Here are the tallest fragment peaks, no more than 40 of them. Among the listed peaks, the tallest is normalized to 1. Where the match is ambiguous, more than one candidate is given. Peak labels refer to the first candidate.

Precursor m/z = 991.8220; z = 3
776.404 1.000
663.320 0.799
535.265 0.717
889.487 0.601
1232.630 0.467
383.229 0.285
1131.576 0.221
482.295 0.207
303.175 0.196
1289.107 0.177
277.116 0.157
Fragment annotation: 776.404 b(7), 663.320 y(5), 535.265 y(4), 889.487 y(7), 1232.630 y(10), 383.229 b(4)-H2O, 1131.576 y(9), 482.295 b(5)-H2O, 303.175 y(2), 277.116 FE internal
Potential peptides:
1. SLLSVFEEDAGTLTDYTNQLLQTMQR (0.90)
Modifications: none
Formula: C128H205N33O46S
Monoisotopic mass: 2972.4437 Da
Precursor error: +0.2 ppm
Matched intensity: 96%
Cleavages seen: 7 of 25
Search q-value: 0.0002
From protein: DCC-interacting protein 13-beta (appl2.L, Q642Q2)
Position in protein: 21-46
Measured neutral mass: 2972.444 Da
Order not shown by the fragments: S1-E7, E8-Y16, N18-Q19, T23-M24, Q25-R26

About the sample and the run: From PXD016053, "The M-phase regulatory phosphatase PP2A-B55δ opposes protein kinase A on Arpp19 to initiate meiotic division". Sample: Xenopus laevis. Digestion of the proteins employed trypsin. Spectra from Q Exactive Plus.